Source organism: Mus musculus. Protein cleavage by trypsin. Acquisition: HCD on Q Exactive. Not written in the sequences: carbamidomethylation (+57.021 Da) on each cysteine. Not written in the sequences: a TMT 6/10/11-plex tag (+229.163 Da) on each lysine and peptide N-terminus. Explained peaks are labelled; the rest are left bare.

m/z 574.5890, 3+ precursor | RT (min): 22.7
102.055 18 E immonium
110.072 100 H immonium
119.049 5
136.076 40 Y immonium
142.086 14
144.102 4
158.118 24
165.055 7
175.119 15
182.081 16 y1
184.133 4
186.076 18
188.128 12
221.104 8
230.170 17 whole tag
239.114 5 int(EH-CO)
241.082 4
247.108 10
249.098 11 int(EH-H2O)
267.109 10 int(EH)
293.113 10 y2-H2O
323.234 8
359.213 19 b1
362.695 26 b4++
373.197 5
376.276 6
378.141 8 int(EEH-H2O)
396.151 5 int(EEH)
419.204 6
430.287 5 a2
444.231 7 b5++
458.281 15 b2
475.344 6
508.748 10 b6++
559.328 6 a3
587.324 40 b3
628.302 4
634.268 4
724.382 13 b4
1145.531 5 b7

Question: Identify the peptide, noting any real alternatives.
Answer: EVEHYEEHEEY [very strong]

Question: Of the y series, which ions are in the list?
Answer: y1.

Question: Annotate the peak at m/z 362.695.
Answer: At m/z 362.695: b4++, corresponding to the first 4 residues (EVEH), charge 2+.